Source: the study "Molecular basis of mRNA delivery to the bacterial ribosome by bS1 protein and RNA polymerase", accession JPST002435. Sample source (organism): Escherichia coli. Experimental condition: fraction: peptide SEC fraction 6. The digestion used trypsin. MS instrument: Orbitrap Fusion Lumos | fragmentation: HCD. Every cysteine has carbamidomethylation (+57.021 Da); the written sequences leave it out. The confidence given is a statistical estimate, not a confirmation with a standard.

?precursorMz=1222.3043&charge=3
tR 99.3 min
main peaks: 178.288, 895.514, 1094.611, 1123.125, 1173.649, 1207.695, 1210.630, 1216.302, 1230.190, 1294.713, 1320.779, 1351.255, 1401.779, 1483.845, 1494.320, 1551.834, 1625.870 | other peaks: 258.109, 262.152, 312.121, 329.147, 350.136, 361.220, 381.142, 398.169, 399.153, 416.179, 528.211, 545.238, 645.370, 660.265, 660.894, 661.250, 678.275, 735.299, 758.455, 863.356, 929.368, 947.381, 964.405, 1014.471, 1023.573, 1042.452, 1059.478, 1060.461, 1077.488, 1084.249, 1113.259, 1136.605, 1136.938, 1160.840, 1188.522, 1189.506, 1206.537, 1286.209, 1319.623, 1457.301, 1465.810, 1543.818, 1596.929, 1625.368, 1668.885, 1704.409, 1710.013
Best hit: QEASFDGQTLELTGTEFTLLYLLAQHLGQVVSR
Est. probability: 0.99
Modified residues: none; Precursor error: +3.4 ppm; Share of listed intensity explained: 83%; Bonds covered: 24 of 32
Assigned peaks: 258.11 (b2), 262.15 (y2), 312.12 (b3-17), 329.15 (b3), 350.14 (int. SFD), 361.22 (y3), 398.17 (b4-18), 399.15 (b4-17), 416.18 (b4), 545.24 (b5-18), 645.37 (y6), 660.27 (b6-18), 660.89 (y12^2+), 661.25 (b6-17), 678.28 (b6), 735.30 (b7), 758.46 (y7), 863.36 (b8), 895.51 (y8), 947.38 (b9-17), 964.41 (b9), 1023.57 (y9), 1059.48 (b10-18), 1060.46 (b10-17), 1077.49 (b10), 1094.61 (y10), 1123.13 (y20^2+), 1136.61 (y31^3+), 1136.94 (y31^3+ iso1), 1173.65 (y21^2+), 1188.52 (b11-18), 1189.51 (b11-17), 1206.54 (b11), 1207.70 (y11), 1216.30 (p-18^3+), 1230.19 (y22^2+), 1286.21 (y23-17^2+), 1294.71 (y23^2+), 1319.62 (b12), 1320.78 (y12), 1351.26 (y24^2+), 1401.78 (y25^2+), 1457.30 (y26-17^2+), 1465.81 (y26^2+), 1483.85 (y13), 1494.32 (y27^2+), 1551.83 (y28^2+), 1596.93 (y14), 1625.37 (y29^2+), 1625.87 (y29^2+ iso1), 1668.89 (y30^2+), 1704.41 (y31^2+), 1710.01 (y15)